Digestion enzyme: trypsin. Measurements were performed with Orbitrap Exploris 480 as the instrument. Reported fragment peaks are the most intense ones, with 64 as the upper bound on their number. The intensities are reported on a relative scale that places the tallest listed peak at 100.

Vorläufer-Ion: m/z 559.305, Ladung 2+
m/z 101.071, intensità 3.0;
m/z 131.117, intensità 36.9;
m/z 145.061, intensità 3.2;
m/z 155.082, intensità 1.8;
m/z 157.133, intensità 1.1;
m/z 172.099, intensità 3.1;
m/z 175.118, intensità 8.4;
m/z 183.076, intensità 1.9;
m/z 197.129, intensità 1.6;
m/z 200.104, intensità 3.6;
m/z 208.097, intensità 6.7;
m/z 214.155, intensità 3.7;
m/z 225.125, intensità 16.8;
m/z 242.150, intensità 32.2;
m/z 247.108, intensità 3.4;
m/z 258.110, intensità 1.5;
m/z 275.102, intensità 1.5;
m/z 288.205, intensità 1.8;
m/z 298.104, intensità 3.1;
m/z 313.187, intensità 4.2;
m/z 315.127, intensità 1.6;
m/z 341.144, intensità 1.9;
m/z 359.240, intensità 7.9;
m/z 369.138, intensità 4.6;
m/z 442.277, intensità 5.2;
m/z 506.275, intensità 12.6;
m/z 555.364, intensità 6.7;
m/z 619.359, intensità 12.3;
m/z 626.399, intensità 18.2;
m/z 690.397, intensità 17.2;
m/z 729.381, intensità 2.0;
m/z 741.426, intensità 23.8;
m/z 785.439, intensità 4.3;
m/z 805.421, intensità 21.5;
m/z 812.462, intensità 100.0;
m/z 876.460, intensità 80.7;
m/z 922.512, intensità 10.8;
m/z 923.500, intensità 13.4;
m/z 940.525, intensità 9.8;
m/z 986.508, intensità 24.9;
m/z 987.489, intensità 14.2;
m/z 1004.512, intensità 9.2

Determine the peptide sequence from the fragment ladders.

Neutral precursor mass: 1116.595 Da, from m/z 559.305 at charge 2+.

y series, read from the C-terminus, beginning at water plus a proton (19.018):
y1 175.118: +156.100 = R
y2 288.205: +113.087 = L/I
y3 359.240: +71.035 = A
y4 506.275: +147.035 = M(+15.99)
y5 619.359: +113.084 = L/I
y6 690.397: +71.038 = A
y7 805.421: +115.024 = D
y8 876.460: +71.039 = A
y9 1004.512: +128.052 = Q
Subtracting the last y ion from MH+: 113.09 = L/I

Take a proton (1.007) as the start and read the b series from the N-terminus:
b2 242.150: +241.143 = a gap consistent with L/I + Q
b3 313.187: +71.037 = A

The sequence assigned to this spectrum is IQADALM[+15.9949]ALR, and its computed mass is 1116.596 Da. Caveat: nothing in these steps tells L from I.

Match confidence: 99%
Assignments: y1 +R = 175.118; y2 +L = 288.205; y3 +A = 359.240; y4 +M[+15.9949] = 506.275; y5 +L = 619.359; y6 +A = 690.397; y7 +D = 805.421; y8 +A = 876.460; y9 +Q = 1004.512; b2 +IQ = 242.150; b3 +A = 313.187; y4-CH4SO = 442.277; y5-CH4SO = 555.364; y6-CH4SO = 626.399; y7-CH4SO = 741.426; y8-CH4SO = 812.462; y9-CH4SO = 940.525; y9-H2O = 986.508; y9-NH3 = 987.489; b2-NH3 = 225.125; a2 = 214.155; int. QA = 200.104; int. ADA = 258.110; int. QAD = 315.127; immonium Q = 101.071